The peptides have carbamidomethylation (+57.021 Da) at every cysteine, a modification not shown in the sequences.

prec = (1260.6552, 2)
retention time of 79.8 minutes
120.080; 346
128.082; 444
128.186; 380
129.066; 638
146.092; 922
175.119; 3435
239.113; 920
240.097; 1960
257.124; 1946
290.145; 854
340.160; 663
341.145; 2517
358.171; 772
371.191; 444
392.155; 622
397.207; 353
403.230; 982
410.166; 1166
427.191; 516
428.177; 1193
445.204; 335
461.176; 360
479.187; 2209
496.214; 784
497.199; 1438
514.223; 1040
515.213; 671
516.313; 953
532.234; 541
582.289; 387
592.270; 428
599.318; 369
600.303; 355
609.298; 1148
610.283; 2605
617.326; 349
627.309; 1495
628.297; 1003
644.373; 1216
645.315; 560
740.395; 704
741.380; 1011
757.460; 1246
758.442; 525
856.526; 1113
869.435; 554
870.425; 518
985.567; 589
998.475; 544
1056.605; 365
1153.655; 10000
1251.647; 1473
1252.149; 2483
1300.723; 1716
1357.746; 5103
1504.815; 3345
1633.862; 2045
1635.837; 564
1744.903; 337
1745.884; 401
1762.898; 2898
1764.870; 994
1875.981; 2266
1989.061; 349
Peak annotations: none
Top candidate: unidentified

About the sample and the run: The sample: organism: Metallosphaera javensis; material: whole cells; treatment: none (host monoculture). Proteins were digested with trypsin. Mass spectrometer Orbitrap Exploris 480, fragmentation HCD.